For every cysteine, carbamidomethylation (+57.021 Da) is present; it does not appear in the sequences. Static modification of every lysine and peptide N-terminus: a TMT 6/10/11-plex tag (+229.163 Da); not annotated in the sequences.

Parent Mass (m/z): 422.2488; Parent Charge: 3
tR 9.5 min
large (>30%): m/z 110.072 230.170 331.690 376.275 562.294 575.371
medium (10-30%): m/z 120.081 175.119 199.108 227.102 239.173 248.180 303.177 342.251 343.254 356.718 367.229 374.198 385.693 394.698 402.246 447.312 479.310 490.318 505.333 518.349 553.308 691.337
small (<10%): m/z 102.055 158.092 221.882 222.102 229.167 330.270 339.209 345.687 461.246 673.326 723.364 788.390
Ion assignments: H immonium at 110.07, intact tag at 230.17, b3++ at 345.69, y5++ at 356.72, b1+ at 367.23, b4++ at 374.20, y1+ at 376.28, y2+ at 447.31, y3+ at 518.35, b2+ at 553.31, y4+ at 575.37
Leading candidate: HWHGAAK - 0.99
PTMs: only the fixed ones
Chemical formula: C53[13C]8H91N15[15N]2O12
Bond coverage: 6 of 6
Observed mass: 1263.725 Da
Probably mixed in: IHPETATNR (3+, m/z 423.24): y1+ at 175.12, y4+ at 461.25, y5+ at 562.29, y6+ at 691.34, y7+ at 788.39

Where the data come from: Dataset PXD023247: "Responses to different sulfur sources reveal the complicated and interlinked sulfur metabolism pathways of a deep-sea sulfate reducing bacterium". Taxonomy: Oceanidesulfovibrio marinus. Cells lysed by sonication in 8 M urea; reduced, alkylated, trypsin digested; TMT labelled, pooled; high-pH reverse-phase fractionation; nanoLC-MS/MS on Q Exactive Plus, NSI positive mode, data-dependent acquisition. Sample conditions: run type: fraction series; strain: CS1; material: cells. For digestion, trypsin was used. Fragmentation by HCD; spectra measured on Q Exactive Plus.